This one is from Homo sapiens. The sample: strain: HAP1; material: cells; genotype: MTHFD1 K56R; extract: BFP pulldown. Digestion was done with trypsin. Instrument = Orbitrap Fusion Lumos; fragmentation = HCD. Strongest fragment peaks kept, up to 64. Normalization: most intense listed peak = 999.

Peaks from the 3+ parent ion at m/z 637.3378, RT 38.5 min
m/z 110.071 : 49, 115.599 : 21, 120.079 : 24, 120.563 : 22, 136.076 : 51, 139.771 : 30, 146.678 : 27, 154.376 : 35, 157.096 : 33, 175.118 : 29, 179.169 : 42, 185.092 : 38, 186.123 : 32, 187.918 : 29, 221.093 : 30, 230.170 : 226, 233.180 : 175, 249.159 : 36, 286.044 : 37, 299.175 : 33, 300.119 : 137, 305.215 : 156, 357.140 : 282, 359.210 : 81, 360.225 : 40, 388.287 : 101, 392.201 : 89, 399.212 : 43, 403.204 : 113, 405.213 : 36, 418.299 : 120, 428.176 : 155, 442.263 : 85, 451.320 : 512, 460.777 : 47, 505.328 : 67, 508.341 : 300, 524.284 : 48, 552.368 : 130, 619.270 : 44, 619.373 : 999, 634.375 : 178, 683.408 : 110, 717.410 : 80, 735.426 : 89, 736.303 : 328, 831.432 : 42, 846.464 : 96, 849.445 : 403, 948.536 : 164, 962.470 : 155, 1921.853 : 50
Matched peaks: y1 175.118; cleaved tag 305.215; y3 403.204; b1 418.299; b2 505.328; b3 634.375; b4-18 717.410; b4 735.426; y6 736.303; b6 948.536; y8 962.470
Putative peptide: (+304.21)-ISETNVILSMDNNR
Estimated probability: 99%
PTMs: a TMTpro tag on the N-terminus | Cleavages seen: 8 of 13 | Organism: Homo sapiens | Neutral mass: 1908.992 Da | Peptide ends: one end was not made by the enzyme | Residues whose order the peaks leave open: N5-V6, S9-D11